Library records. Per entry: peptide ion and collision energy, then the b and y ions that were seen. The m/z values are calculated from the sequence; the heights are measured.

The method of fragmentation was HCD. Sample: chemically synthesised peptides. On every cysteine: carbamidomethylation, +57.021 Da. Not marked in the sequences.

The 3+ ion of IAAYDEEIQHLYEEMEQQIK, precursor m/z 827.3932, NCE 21
147.113 <10> (y1+)
185.128 <54> (b2+)
256.166 <25> (b3+)
260.197 <3> (y2+)
388.255 <3> (y3+)
419.229 <7> (b4+)
516.314 <5> (y4+)
534.256 <5> (b5+)
585.775 <7> (b10++)
642.317 <10> (b11++)
645.357 <8> (y5+)
723.849 <7> (b12++)
724.348 <12> (y11++)
776.397 <7> (y6+)
788.370 <12> (b13++)
792.341 <3> (b7+)
844.919 <7> (y13++)
852.891 <10> (b14++)
905.425 <8> (b8+)
909.441 <8> (y14++)
918.411 <2> (b15++)
973.962 <14> (y15++)
982.933 <3> (b16++)
1031.475 <41> (y16++)
1034.482 <12> (y8+)
1046.962 <3> (b17++)
1110.991 <5> (b18++)
1113.007 <39> (y17++)
1148.526 <100> (y18++)
1167.533 <10> (b19++)
1184.044 <29> (y19++)
1197.546 <5> (y9+)

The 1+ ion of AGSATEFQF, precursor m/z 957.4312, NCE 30
129.066 <7> (b2+)
166.086 <4> (y1+)
216.098 <33> (b3+)
287.135 <33> (b4+)
294.145 <82> (y2+)
388.183 <58> (b5+)
441.213 <62> (y3+)
517.225 <100> (b6+)
570.256 <7> (y4+)
664.294 <60> (b7+)
671.304 <9> (y5+)
792.352 <24> (b8+)

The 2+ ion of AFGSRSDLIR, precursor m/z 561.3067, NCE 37
175.119 <100> (y1+)
219.113 <24> (b2+)
276.134 <4> (b3+)
288.203 <8> (y2+)
401.287 <72> (y3+)
452.254 <8> (y8++)
516.314 <8> (y4+)
519.267 <8> (b5+)
525.788 <4> (y9++)
603.346 <28> (y5+)
721.326 <100> (b7+)
834.410 <52> (b8+)
947.495 <28> (b9+)

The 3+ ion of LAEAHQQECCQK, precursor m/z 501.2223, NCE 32
147.113 <13> (y1+)
185.128 <22> (b2+)
275.171 <2> (y2+)
435.202 <12> (y3+)
559.229 <54> (y8++)
594.748 <31> (y9++)
659.269 <36> (y10++)
694.788 <100> (y11++)
724.275 <15> (y5+)
852.334 <22> (y6+)
980.392 <30> (y7+)
1117.451 <3> (y8+)

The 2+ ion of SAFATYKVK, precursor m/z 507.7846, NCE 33
147.113 <18> (y1+)
159.076 <49> (b2+)
246.181 <11> (y2+)
306.145 <34> (b3+)
319.697 <3> (y5++)
355.216 <5> (y6++)
374.276 <14> (y3+)
377.182 <6> (b4+)
428.750 <62> (y7++)
464.269 <16> (y8++)
478.230 <2> (b5+)
537.340 <23> (y4+)
638.387 <78> (y5+)
641.293 <1> (b6+)
709.424 <100> (y6+)
769.388 <3> (b7+)
856.493 <67> (y7+)
868.456 <5> (b8+)
927.530 <2> (y8+)

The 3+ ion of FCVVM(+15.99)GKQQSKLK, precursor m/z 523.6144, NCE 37
147.113 <57> (y1+)
260.197 <54> (y2+)
308.106 <100> (b2+)
388.292 <11> (y3+)
407.175 <18> (b3+)
430.272 <6> (y7++)
458.782 <20> (y8++)
475.324 <24> (y4+)
532.300 <65> (y9++)
581.834 <57> (y10++)
603.382 <21> (y5+)
631.368 <43> (y11++)
711.384 <35> (y12++)
731.441 <30> (y6+)
859.536 <11> (y7+)
916.557 <63> (y8+)
1063.593 <25> (y9+)
1162.661 <10> (y10+)

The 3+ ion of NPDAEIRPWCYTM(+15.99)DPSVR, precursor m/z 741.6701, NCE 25
175.119 <7> (y1+)
212.103 <19> (b2+)
327.130 <6> (b3+)
360.671 <4> (y6++)
398.167 <10> (b4+)
411.195 <4> (y7++)
458.272 <100> (y4+)
492.726 <4> (y8++)
527.210 <4> (b5+)
540.267 <3> (b9++)
572.742 <3> (y9++)
573.299 <6> (y5+)
620.282 <4> (b10++)
640.294 <3> (b6+)
714.308 <28> (y11++)
720.334 <33> (y6+)
792.358 <42> (y12++)
796.395 <7> (b7+)
821.382 <24> (y7+)
848.900 <60> (y13++)
883.369 <7> (b14++)
913.422 <58> (y14++)
948.940 <93> (y15++)
984.445 <15> (y8+)
1006.454 <85> (y16++)
1054.980 <7> (y17++)

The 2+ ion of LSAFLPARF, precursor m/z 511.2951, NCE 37
166.086 <8> (y1+)
201.123 <15> (b2+)
245.642 <6> (y4++)
272.160 <7> (b3+)
322.187 <2> (y2+)
393.224 <1> (y3+)
419.229 <3> (b4+)
490.277 <100> (y4+)
603.361 <45> (y5+)
750.430 <38> (y6+)
821.467 <46> (y7+)
908.499 <43> (y8+)

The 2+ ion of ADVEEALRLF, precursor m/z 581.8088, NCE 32
166.086 <21> (y1+)
187.071 <15> (b2+)
279.170 <8> (y2+)
286.140 <19> (b3+)
415.182 <6> (b4+)
435.271 <26> (y3+)
548.355 <28> (y4+)
619.393 <59> (y5+)
748.435 <100> (y6+)
877.478 <91> (y7+)
884.447 <18> (b8+)
976.546 <19> (y8+)
997.531 <5> (b9+)

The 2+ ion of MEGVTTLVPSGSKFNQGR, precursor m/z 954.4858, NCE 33
175.119 <3> (y1+)
261.090 <7> (b2+)
318.112 <10> (b3+)
360.199 <2> (y3+)
417.180 <3> (b4+)
539.275 <6> (y10++)
619.276 <1> (b6+)
621.310 <3> (y5+)
732.360 <4> (b7+)
831.428 <3> (b8+)
836.437 <3> (y7+)
893.459 <2> (y8+)
980.491 <3> (y9+)
1077.544 <100> (y10+)
1176.612 <19> (y11+)
1289.696 <8> (y12+)
1390.744 <6> (y13+)
1491.791 <10> (y14+)

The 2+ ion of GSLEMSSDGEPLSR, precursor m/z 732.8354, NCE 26
175.119 <4> (y1+)
258.145 <7> (b3+)
262.151 <8> (y2+)
375.235 <2> (y3+)
387.187 <30> (b4+)
472.288 <67> (y4+)
474.225 <4> (y9++)
518.228 <17> (b5+)
539.745 <4> (y10++)
601.330 <6> (y5+)
604.267 <6> (y11++)
605.260 <7> (b6+)
658.352 <30> (y6+)
660.809 <8> (y12++)
692.292 <3> (b7+)
773.379 <26> (y7+)
807.319 <4> (b8+)
860.411 <49> (y8+)
864.340 <2> (b9+)
947.443 <100> (y9+)
993.383 <10> (b10+)
1078.483 <66> (y10+)
1203.520 <2> (b12+)
1207.526 <21> (y11+)
1290.552 <1> (b13+)

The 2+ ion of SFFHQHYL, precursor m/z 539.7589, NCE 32
132.102 <11> (y1+)
235.108 <72> (b2+)
295.165 <66> (y2+)
349.174 <49> (y5++)
382.176 <5> (b3+)
392.680 <59> (b6++)
422.709 <59> (y6++)
432.224 <71> (y3+)
474.212 <25> (b7++)
496.243 <18> (y7++)
519.235 <30> (b4+)
560.283 <29> (y4+)
647.294 <75> (b5+)
697.342 <68> (y5+)
784.353 <100> (b6+)
844.410 <56> (y6+)
947.416 <5> (b7+)